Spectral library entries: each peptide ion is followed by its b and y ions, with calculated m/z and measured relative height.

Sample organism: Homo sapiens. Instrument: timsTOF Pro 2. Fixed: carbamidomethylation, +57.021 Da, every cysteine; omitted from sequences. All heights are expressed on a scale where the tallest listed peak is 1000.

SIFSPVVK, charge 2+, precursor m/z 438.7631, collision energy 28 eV
	246.181 (594) [y2]
	345.250 (400) [y3]
	348.192 (760) [b3]
	442.302 (1000) [y4]
	529.334 (400) [y5]
	532.277 (617) [b5]
	676.403 (57) [y6]
	730.413 (371) [b7]

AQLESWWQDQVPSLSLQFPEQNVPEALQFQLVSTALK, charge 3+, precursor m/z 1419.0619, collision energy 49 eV
	331.234 (665) [y3]
	519.314 (555) [y5]
	529.262 (370) [b5]
	715.341 (205) [b6]
	772.938 (466) [y14²⁺]
	859.525 (781) [y8]
	879.493 (630) [y16²⁺]
	901.420 (459) [b7]
	1006.593 (445) [y9]
	1029.479 (582) [b8]
	1056.570 (1000) [y19²⁺]
	1130.105 (603) [y20²⁺]
	1194.134 (438) [y21²⁺]
	1272.564 (199) [b10]
	1294.192 (575) [y23²⁺]
	1318.773 (370) [y12]
	1371.633 (370) [b11]
	1442.776 (466) [y26²⁺]
	1544.868 (151) [y14]

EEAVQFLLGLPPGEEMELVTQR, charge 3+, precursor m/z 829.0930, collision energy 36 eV
	429.198 (547) [b4]
	503.294 (391) [y4]
	644.814 (664) [y11²⁺]
	693.340 (594) [y12²⁺]
	704.325 (656) [b6]
	745.420 (500) [y6]
	817.409 (594) [b7]
	834.935 (1000) [y15²⁺]
	876.461 (320) [y7]
	987.515 (375) [b9]
	1005.503 (484) [y8]
	1100.599 (453) [b10]
	1197.651 (359) [b11]
	1288.620 (430) [y11]

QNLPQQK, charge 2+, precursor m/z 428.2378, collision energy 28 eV
	275.171 (289) [y2]
	356.193 (293) [b3]
	500.283 (250) [y4]
	613.367 (1000) [y5]
	727.410 (511) [y6]

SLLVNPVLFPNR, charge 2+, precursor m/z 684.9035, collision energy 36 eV
	201.123 (181) [b2]
	314.207 (395) [b3]
	386.215 (190) [y3]
	413.276 (351) [b4]
	527.319 (219) [b5]
	533.283 (339) [y4]
	624.372 (158) [b6]
	646.367 (401) [y5]
	723.440 (175) [b7]
	745.436 (573) [y6]
	836.524 (111) [b8]
	842.488 (836) [y7]
	956.531 (1000) [y8]
	983.592 (135) [b9]
	1055.600 (287) [y9]
	1168.684 (161) [y10]

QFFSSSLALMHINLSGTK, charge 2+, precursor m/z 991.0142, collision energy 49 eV
	305.182 (711) [y3]
	392.214 (438) [y4]
	423.203 (348) [b3]
	505.298 (214) [y5]
	597.267 (343) [b5]
	619.341 (353) [y6]
	684.299 (144) [b6]
	732.425 (1000) [y7]
	797.383 (229) [b7]
	868.420 (328) [b8]
	869.484 (249) [y8]
	981.504 (303) [b9]
	1000.524 (522) [y9]
	1113.609 (383) [y10]
	1184.646 (279) [y11]
	1297.730 (363) [y12]
	1362.688 (45) [b12]
	1558.826 (274) [y15]

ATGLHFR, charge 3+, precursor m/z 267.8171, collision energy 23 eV
	230.127 (571) [y3²⁺]
	286.669 (230) [y4²⁺]
	315.180 (454) [y5²⁺]
	322.187 (723) [y2]
	459.246 (1000) [y3]
	572.330 (342) [y4]
	629.352 (535) [y5]

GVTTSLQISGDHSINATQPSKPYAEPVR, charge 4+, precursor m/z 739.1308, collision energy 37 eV
	446.225 (89) [b5]
	480.269 (980) [y8²⁺]
	572.311 (832) [y10²⁺]
	722.383 (901) [y13²⁺]
	779.405 (683) [y14²⁺]
	791.397 (604) [b16²⁺]
	831.436 (723) [y7]
	841.921 (723) [b17²⁺]
	879.463 (1000) [y16²⁺]
	947.992 (852) [y17²⁺]
	1077.532 (762) [y20²⁺]
	1134.074 (644) [y21²⁺]
	1143.616 (951) [y10]

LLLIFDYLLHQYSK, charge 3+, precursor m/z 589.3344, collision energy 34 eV
	340.259 (545) [b3]
	388.208 (476) [y6²⁺]
	397.208 (807) [y3]
	444.751 (717) [y7²⁺]
	525.267 (676) [y4]
	526.282 (600) [y8²⁺]
	583.796 (538) [y9²⁺]
	657.330 (828) [y10²⁺]
	662.326 (945) [y5]
	713.872 (745) [y11²⁺]
	770.414 (138) [y12²⁺]
	775.410 (958) [y6]
	826.956 (724) [y13²⁺]
	888.494 (586) [y7]
	1051.557 (283) [y8]
	1166.584 (1000) [y9]
	1313.652 (145) [y10]

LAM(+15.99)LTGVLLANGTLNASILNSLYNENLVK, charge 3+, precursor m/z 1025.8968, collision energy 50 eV
	332.164 (463) [b3]
	359.265 (415) [y3]
	445.248 (601) [b4]
	540.290 (585) [y9²⁺]
	546.296 (426) [b5]
	602.351 (346) [y5]
	603.317 (218) [b6]
	653.854 (468) [y11²⁺]
	702.385 (862) [b7]
	710.396 (335) [y12²⁺]
	716.394 (452) [y6]
	815.470 (426) [b8]
	879.457 (351) [y7]
	928.554 (420) [b9]
	992.541 (388) [y8]
	999.591 (1000) [b10]
	1079.573 (309) [y9]
	1113.634 (287) [b11]
	1131.110 (537) [y21²⁺]
	1187.652 (585) [y22²⁺]
	1193.616 (207) [y10]
	1271.703 (713) [b13]
	1306.700 (207) [y11]
	1384.787 (314) [b14]
	1419.784 (351) [y12]
	1577.853 (287) [y14]

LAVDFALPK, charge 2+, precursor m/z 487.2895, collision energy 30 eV
	244.166 (828) [y2]
	284.197 (1000) [b3]
	546.292 (879) [b5]
	690.382 (440) [y6]
	730.413 (681) [b7]
	789.451 (595) [y7]
	860.488 (741) [y8]

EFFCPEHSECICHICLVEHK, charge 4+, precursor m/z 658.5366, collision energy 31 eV
	424.187 (320) [b3]
	449.744 (604) [y7²⁺]
	512.283 (267) [y4]
	518.274 (646) [y8²⁺]
	598.289 (233) [y9²⁺]
	625.367 (291) [y5]
	654.831 (634) [y10²⁺]
	734.846 (1000) [y11²⁺]
	785.397 (337) [y6]
	842.884 (343) [y13²⁺]
	898.482 (314) [y7]
	911.413 (518) [y14²⁺]
	975.935 (285) [y15²⁺]
	1024.461 (640) [y16²⁺]
	1035.540 (180) [y8]
	1195.571 (122) [y9]

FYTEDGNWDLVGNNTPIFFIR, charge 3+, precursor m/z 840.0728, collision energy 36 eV
	288.203 (862) [y2]
	311.139 (638) [b2]
	396.742 (870) [y6²⁺]
	412.187 (427) [b3]
	435.271 (602) [y3]
	541.229 (594) [b4]
	582.340 (957) [y4]
	589.819 (572) [y10²⁺]
	656.256 (362) [b5]
	695.896 (747) [y12²⁺]
	713.278 (413) [b6]
	753.409 (515) [y13²⁺]
	792.477 (1000) [y6]
	827.321 (167) [b7]
	846.449 (659) [y14²⁺]
	893.524 (855) [y7]
	931.981 (370) [y16²⁺]
	1007.567 (471) [y8]
	1013.400 (551) [b8]
	1054.016 (638) [y18²⁺]
	1104.540 (652) [y19²⁺]
	1121.610 (761) [y9]
	1128.427 (659) [b9]
	1178.632 (377) [y10]
	1241.511 (703) [b10]
	1277.700 (572) [y11]
	1340.579 (500) [b11]
	1397.601 (261) [b12]
	1625.687 (145) [b14]
	1691.890 (65) [y14]